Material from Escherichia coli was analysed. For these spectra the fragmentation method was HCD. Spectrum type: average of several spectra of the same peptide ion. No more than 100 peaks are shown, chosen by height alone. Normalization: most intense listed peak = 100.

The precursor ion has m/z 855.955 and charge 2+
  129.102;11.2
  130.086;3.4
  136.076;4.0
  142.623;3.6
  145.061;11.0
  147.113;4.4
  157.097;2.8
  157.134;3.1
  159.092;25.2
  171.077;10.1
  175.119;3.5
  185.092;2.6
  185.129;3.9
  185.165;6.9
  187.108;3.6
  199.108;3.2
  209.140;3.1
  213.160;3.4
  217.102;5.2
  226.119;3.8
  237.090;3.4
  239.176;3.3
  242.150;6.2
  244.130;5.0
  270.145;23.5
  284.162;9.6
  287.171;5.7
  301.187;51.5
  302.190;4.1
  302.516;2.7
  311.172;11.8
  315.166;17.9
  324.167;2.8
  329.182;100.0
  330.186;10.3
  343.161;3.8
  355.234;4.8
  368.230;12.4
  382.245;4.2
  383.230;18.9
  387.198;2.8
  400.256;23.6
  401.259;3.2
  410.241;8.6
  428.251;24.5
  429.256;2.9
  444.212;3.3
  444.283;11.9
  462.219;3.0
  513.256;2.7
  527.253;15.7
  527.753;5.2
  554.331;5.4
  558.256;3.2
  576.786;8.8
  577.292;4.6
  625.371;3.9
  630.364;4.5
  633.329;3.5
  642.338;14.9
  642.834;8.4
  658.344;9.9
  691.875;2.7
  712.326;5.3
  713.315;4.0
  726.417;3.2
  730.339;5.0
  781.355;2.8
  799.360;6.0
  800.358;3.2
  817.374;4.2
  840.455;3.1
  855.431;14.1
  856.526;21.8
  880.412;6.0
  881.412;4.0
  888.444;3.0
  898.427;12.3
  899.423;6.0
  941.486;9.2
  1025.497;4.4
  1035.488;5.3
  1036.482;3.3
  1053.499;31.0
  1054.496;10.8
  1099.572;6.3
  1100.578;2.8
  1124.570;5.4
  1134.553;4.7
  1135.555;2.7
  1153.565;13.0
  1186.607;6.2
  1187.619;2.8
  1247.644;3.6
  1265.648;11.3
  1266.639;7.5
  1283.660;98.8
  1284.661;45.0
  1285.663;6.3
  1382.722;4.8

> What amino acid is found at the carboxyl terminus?
Leucine or isoleucine [L/I].

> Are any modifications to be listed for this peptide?
No modifications to list.

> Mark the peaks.
| m/z | ion |
|---|---|
| 329.182 | b4 |
| 1283.660 | y13 |
| 301.187 | a4 |
| 1284.661 | y13 isotope |
| 428.251 | b5 |
| 400.256 | a5 |
| 642.338 | y13++ |
| 368.230 | y3 |
| 311.172 | b4-H2O |
| 1265.648 | y13-H2O |
| 145.061 | b2 |
| 330.186 | b4 isotope |
| 284.162 | int VPS |
| 410.241 | b5-H2O |
| 642.834 | y13++ isotope |
| 1266.639 | y13-H2O isotope |
| 1285.663 | y13 2nd isotope |
| 1099.572 | y11 |
| 242.150 | int GAL |
| 1186.607 | y12 |
| 554.331 | y5 |
| 1382.722 | y14 |
| 302.190 | a4 isotope |
| 625.371 | y6 |
| 185.129 | int AL |
| 343.161 | int PSGT |
| 187.108 | int SV |
| 633.329 | y13-H2O++ |
| 213.160 | y2-H2O |
| 444.212 | int PSGTT |
| 401.259 | a5 isotope |
| 726.417 | y7 |
| 558.256 | int PSGTTN |
| 840.455 | y8 |
| 157.134 | int AL-CO |
| 429.256 | b5 isotope |
| 1100.578 | y11 isotope |
| 324.167 | int SVH |
| 1187.619 | y12 isotope |
| 157.097 | int PS-CO |
| 691.875 | y14++ |
| 185.092 | int PS |

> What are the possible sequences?
SGALVPSGTTNTASVHVL
Posterior probability: 0.99
Next best: none in contention